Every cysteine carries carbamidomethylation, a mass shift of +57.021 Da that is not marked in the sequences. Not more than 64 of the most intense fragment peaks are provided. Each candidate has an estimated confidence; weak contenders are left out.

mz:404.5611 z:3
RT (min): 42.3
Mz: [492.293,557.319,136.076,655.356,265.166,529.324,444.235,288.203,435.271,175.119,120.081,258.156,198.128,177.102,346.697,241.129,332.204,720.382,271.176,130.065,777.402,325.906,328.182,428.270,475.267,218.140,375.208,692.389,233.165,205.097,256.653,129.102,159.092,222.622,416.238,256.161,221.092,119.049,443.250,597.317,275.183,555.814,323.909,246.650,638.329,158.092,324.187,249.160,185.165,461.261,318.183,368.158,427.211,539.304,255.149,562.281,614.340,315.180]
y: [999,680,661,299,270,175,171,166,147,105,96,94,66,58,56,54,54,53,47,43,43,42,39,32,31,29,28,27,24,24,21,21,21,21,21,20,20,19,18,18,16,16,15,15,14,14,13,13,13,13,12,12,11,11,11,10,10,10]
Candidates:
#1 TRWLYGFIR (99%)
Chemical formula: C59H86N16O12
Matched intensity: 83%
Precursor neutral mass: 1210.661 Da
Marked peaks: {"imm. F": 120.081, "imm. Y": 136.076, "y1-NH3": 158.092, "imm. W": 159.092, "y1": 175.119, "int(GF-CO)": 177.102, "int(GF)": 205.097, "y3^2": 218.140, "int(YG)": 221.092, "b3^2": 222.622, "b2-NH3": 241.129, "y4^2": 246.650, "b2": 258.156, "y2-NH3": 271.176, "y2": 288.203, "int(GFI)": 318.183, "y5^2": 328.182, "int(YGF)": 368.158, "a3": 416.238, "b3-NH3": 427.211, "y3": 435.271, "b3": 444.235, "y4-NH3": 475.267, "y4": 492.293, "a4": 529.324, "b4-H2O": 539.304, "y8^2": 555.814, "b4": 557.319, "y5-NH3": 638.329, "y5": 655.356, "a5": 692.389, "b5": 720.382, "b6": 777.402}

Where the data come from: Sample details: run type: standard. Fragmentation: HCD. The peptides are synthetic standards.